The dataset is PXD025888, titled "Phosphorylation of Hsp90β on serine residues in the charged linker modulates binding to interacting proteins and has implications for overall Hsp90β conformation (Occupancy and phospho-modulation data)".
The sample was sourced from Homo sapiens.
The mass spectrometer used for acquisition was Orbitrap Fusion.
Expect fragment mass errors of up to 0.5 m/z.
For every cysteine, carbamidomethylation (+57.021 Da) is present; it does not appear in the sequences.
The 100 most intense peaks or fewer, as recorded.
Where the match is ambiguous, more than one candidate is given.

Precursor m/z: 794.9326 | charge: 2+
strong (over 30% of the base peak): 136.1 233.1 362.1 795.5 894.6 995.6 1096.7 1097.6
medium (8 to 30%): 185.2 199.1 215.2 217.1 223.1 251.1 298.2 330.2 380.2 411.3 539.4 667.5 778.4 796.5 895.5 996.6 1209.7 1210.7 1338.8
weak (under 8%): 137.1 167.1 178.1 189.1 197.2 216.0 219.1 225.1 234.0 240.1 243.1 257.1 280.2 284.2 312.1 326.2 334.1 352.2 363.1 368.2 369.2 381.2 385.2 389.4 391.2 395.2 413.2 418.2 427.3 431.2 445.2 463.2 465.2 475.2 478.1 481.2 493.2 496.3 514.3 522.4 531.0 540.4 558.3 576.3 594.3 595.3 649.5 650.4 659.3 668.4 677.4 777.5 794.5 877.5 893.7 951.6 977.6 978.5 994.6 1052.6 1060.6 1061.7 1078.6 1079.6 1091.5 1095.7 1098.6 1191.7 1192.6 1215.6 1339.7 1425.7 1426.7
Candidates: {"YSELTTVQQQLIR[Label:13C(6)15N(4)]": "99%"}
Monoisotopic mass: 1587.8496 Da; Error: +0.7 ppm; Bond coverage: 11 of 12; Species: Homo sapiens
Peaks accounted for: 1096.7 [y_9] | 995.6 [y_8] | 1097.6 [y_9 M+1] | 894.6 [y_7] | 362.1 [b_3-H2O] | 233.1 [b_2-H2O] | 996.6 [y_8 M+1] | 1209.7 [y_10] | 185.2 [y_1] | 380.2 [b_3] | 667.5 [y_5] | 1210.7 [y_10 M+1] | 895.5 [y_7 M+1] | 223.1 [a_2] | 251.1 [b_2] | 539.4 [y_4] | 298.2 [y_2] | 1338.8 [y_11] | 411.3 [y_3] | 778.4 [y_6-NH3] | 1339.7 [y_11 M+1] | 493.2 [b_4] | 363.1 [b_3-H2O M+1] | 668.4 [y_5 M+1] | 1079.6 [y_9-NH3] | 1425.7 [y_12] | 1426.7 [y_12 M+1] | 1078.6 [y_9-H2O] | 280.2 [y_2-H2O] | 381.2 [b_3 M+1] | 465.2 [a_4] | 650.4 [y_5-NH3] | 576.3 [b_5-H2O] | 1191.7 [y_10-H2O] | 475.2 [b_4-H2O] | 540.4 [y_4 M+1] | 522.4 [y_4-NH3] | 677.4 [b_6-H2O] | 594.3 [b_5] | 977.6 [y_8-H2O] | 649.5 [y_5-H2O] | 352.2 [a_3] | 167.1 [y_1-H2O]